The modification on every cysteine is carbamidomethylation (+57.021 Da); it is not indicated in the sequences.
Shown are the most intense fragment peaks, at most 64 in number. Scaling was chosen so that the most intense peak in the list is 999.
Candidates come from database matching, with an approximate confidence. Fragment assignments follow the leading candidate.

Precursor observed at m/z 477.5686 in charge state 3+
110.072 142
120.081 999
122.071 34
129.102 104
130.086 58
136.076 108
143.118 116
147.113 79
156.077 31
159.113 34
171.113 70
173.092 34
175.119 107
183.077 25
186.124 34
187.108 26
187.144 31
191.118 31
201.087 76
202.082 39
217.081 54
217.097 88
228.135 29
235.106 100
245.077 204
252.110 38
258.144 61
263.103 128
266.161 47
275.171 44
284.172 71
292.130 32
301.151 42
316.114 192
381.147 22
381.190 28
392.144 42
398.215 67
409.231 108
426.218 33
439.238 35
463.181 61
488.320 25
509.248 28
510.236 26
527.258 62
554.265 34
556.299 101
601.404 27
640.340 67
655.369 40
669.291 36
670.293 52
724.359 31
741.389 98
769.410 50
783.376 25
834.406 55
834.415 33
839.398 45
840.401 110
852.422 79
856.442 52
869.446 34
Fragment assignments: 147.113 [y1 +K]; 284.172 [y2 +H]; 398.215 [y3 +N]; 527.258 [y4 +E]; 640.340 [y5 +L]; 741.389 [y6 +T]; 869.446 [y7 +Q]; 263.103 [b2 +FD]; 392.144 [b3 +E]; 463.181 [b4 +A]; 129.102 [y1-18]; 130.086 [y1-17]; 266.161 [y2-18]; 381.190 [y3-17]; 509.248 [y4-18]; 510.236 [y4-17]; 724.359 [y6-17]; 852.422 [y7-17]; 426.218 [y7-18(2+)]; 235.106 [a2]; 143.118 [internal AV-28]; 171.113 [internal AV]; 173.092 [internal EA-28]; 183.077 [internal EA-18]; 201.087 [internal EA]; 217.081 [internal DE-28]; 228.135 [internal VQ]; 245.077 [internal DE]; 252.110 [internal NH]; 316.114 [internal DEA]; 110.072 [immonium H]; 120.081 [immonium F]
Interpretation: FDEAVQTLENHK
P(correct): 99%
Modified residues: none; Formula: C62H95N17O22; Residues whose order the peaks leave open: F1-D2

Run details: The study's record names Spodoptera frugiperda and Trichoplusia ni. Experimental condition: strain: Sf21; material: cells; extract: tryptic peptides, high pH reversed-phase prefractionated; method: MaxQuant Andromeda peak list, HCD FTMS. Peptides were produced with trypsin as the protease. The software merged each recognised isotope cluster into one peak at charge 1.